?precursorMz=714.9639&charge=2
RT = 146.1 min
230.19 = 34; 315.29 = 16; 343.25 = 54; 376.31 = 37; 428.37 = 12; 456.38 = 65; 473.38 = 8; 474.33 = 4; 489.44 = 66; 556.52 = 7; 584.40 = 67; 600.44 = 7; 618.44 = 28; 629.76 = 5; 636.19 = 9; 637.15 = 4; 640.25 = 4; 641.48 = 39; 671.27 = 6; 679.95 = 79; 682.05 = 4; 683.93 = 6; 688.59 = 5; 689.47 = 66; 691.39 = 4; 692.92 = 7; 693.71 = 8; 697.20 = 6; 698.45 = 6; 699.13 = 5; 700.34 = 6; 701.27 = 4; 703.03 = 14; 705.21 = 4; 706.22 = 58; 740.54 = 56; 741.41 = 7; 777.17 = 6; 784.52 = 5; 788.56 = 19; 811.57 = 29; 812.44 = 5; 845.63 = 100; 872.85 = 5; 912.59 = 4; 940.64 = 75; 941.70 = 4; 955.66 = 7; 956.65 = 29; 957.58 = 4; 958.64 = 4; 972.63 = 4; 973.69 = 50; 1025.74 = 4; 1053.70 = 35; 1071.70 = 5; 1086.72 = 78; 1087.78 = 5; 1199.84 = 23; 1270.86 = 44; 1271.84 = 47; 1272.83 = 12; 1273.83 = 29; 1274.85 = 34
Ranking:
1. (+229.16)-LLQGVAELK(+229.16) (prob. 99%)
Calculated monoisotopic mass: 1427.9117 Da | Precursor mass error: +1.1 ppm | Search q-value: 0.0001 | Protein's organism: Homo sapiens | Order not shown by the fragments: none
Peak annotations:
230.19 = 34 ?; 315.29 = 16 a1; 343.25 = 54 b1; 376.31 = 37 y1; 428.37 = 12 a2; 456.38 = 65 b2; 473.38 = 8 ?; 474.33 = 4 ?; 489.44 = 66 y2; 556.52 = 7 a3; 584.40 = 67 b3; 600.44 = 7 y3-H2O; 618.44 = 28 y3; 629.76 = 5 ?; 636.19 = 9 ?; 637.15 = 4 ?; 640.25 = 4 ?; 641.48 = 39 b4; 671.27 = 6 ?; 679.95 = 79 ?; 682.05 = 4 ?; 683.93 = 6 ?; 688.59 = 5 ?; 689.47 = 66 y4; 691.39 = 4 ?; 692.92 = 7 ?; 693.71 = 8 ?; 697.20 = 6 ?; 698.45 = 6 ?; 699.13 = 5 ?; 700.34 = 6 ?; 701.27 = 4 ?; 703.03 = 14 ?; 705.21 = 4 ?; 706.22 = 58 precursor-H2O++; 740.54 = 56 b5; 741.41 = 7 b5 isotope; 777.17 = 6 ?; 784.52 = 5 ?; 788.56 = 19 y5; 811.57 = 29 b6; 812.44 = 5 b6 isotope; 845.63 = 100 y6; 872.85 = 5 ?; 912.59 = 4 a7; 940.64 = 75 b7; 941.70 = 4 b7 isotope; 955.66 = 7 y7-H2O; 956.65 = 29 y7-NH3; 957.58 = 4 y7-NH3 isotope; 958.64 = 4 ?; 972.63 = 4 ?; 973.69 = 50 y7; 1025.74 = 4 a8; 1053.70 = 35 b8; 1071.70 = 5 ?; 1086.72 = 78 y8; 1087.78 = 5 y8 isotope; 1199.84 = 23 ?; 1270.86 = 44 ?; 1271.84 = 47 ?; 1272.83 = 12 ?; 1273.83 = 29 ?; 1274.85 = 34 ?

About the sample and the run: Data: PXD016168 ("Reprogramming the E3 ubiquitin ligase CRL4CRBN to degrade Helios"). Material from Homo sapiens was analysed. Conditions of this sample: run type: fraction series; strain: Jurkat; material: cells; health: T-cell acute lymphoblastic leukemia cell line; time: 4 hours; tmt channels: vehicle (DMSO) x3, ALV1 1 µM, ALV2 1 µM; fraction: 10. Digestion enzyme: trypsin. Instrument: Orbitrap Fusion Lumos (fragmentation by CID). Fragments were measured at unit resolution, so match them within 0.5 m/z.